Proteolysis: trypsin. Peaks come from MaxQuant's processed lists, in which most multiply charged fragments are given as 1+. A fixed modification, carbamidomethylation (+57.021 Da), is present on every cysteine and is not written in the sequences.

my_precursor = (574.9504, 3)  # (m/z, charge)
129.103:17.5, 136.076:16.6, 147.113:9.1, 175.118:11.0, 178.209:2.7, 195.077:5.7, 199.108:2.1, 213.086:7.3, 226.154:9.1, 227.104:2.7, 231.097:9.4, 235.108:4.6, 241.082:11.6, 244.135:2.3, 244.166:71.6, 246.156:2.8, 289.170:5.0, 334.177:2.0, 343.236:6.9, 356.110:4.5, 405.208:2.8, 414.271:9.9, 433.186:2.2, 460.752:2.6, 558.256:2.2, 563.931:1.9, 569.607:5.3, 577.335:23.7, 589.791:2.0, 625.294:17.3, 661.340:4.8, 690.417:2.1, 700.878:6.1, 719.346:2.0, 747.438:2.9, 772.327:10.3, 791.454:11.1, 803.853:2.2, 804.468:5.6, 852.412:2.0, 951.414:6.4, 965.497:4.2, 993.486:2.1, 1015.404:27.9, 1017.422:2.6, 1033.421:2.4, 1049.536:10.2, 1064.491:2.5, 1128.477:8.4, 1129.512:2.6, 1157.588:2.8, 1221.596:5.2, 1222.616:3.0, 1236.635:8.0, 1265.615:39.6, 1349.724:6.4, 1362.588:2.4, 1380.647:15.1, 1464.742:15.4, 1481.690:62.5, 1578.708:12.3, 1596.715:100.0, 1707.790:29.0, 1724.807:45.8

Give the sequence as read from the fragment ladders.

Converting the precursor at m/z 574.9504 (3+) to neutral mass gives 1721.829 Da.

y series read C-terminus first; origin at water plus a proton (19.018):
y1 147.113: +128.095 = K
y2 244.166: +97.053 = P
y3 343.236: +99.070 = V
y4 414.271: +71.035 = A
y5 577.335: +163.064 = Y
y6 690.417: +113.082 = L/I
y7 747.438: +57.021 = G
y8 804.468: +57.030 = G
y ion 1236.635: +432.167 = a stretch that the mass alone does not identify
y ion 1349.724: +113.089 = L/I
y ion 1464.742: +115.018 = D
Interval from the last y ion to the full peptide (MH+): 258.09 = a mass that would fit E + E

The steps fix <258.09>DL<432.167>GGLYAVPK, where a mass stands for residues that they leave open. L is written for L/I.

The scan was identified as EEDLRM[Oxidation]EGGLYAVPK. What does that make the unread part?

The gap of 258.09 is EE, calculated 258.085.
The gap of 432.167 is RM[Oxidation]E, calculated 432.179.
Whole peptide: calculated 1721.829 Da, measured 1721.829.

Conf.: 0.99
What each peak is:
244.166 → y2
1015.404 → b9-H2O
577.335 → y5
129.103 → y1-H2O
625.294 → b5-H2O
136.076 → immonium Y
1464.742 → y13
241.082 → b2-H2O
772.327 → b6-H2O
414.271 → y4
231.097 → a2
226.154 → y2-H2O
147.113 → y1
1236.635 → y11
343.236 → y3
1349.724 → y12
804.468 → y8
289.170 → y5++
356.110 → b3-H2O
747.438 → y7
1362.588 → b12-H2O
1033.421 → b9
433.186 → RM[Oxidation]E internal
690.417 → y6
334.177 → GLY internal